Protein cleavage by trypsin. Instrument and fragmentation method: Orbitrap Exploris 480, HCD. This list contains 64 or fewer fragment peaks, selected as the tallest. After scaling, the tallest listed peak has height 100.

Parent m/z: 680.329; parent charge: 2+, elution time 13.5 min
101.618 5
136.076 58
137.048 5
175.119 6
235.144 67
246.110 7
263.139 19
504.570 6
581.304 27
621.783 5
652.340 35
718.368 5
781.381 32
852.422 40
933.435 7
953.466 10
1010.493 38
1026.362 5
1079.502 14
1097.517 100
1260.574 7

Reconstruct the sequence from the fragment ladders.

For precursor m/z 680.329 and charge 2+: neutral mass 1358.643 Da.

y fragments, read from the C-terminus, starting with one water and one proton (19.018):
y1 175.119: +156.101 = R
y? 581.304: +406.185 = unidentified residues
y? 652.340: +71.036 = A
y? 781.381: +129.041 = E
y? 852.422: +71.041 = A
y? 953.466: +101.044 = T
y? 1010.493: +57.027 = G
y? 1097.517: +87.024 = S
y? 1260.574: +163.057 = Y
The whole peptide (MH+) lies 99.08 above the last y ion, matching V

What the steps support is VYSGTAEA(406.185 Da)R; they leave the rest open.

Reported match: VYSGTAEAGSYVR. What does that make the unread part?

Gap 406.185 -> GSYV (406.185)
Peptide mass: 1358.647 Da (calculated).

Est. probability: 99%
Ion assignments:
y1: 175.119
y5: 581.304
y6: 652.340
y7: 781.381
y8: 852.422
y9: 953.466
y10: 1010.493
y11: 1097.517
y12: 1260.574
b2: 263.139
y11-H2O: 1079.502
y12-H2O^2: 621.783
a2: 235.144
Y immonium: 136.076